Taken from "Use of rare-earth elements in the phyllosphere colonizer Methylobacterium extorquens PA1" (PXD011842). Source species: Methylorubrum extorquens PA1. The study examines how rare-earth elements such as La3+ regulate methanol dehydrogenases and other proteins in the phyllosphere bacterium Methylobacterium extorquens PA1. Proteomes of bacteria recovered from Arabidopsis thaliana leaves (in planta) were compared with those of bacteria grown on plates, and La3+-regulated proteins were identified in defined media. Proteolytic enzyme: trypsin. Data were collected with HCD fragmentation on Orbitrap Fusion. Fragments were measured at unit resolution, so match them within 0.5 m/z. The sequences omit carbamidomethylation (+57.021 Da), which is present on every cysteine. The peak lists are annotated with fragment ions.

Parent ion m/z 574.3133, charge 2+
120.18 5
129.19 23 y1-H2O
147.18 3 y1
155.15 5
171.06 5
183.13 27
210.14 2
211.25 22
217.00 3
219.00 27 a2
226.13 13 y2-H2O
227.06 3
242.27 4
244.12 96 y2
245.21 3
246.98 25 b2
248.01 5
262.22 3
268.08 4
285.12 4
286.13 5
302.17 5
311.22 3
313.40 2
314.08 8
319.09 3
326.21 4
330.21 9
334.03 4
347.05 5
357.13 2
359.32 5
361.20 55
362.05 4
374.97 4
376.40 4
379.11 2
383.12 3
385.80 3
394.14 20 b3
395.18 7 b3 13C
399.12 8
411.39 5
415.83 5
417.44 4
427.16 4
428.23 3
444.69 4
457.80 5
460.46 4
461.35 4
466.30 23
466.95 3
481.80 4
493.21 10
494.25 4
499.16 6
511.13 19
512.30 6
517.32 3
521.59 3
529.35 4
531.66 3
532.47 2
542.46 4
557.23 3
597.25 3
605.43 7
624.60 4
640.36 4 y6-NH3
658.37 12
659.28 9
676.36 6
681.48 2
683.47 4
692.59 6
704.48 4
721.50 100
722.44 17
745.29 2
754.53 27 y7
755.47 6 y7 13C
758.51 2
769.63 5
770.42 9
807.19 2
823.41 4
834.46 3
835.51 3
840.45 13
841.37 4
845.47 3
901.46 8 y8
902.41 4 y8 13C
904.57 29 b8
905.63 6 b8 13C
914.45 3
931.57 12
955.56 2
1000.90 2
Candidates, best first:
#1 M[Oxidation]VFPGIKDPK (very likely)
Precursor error: +1.2 ppm
Matched intensity: 33%
Cleavages seen: 4 of 9
From protein: C-type cytochrome (cycA, A0A1S1P5L5)
Location: 98-107
Taxon: Methylorubrum extorquens
Neutral mass: 1146.612 Da
Residues whose order the peaks leave open: M1-V2, P4-D8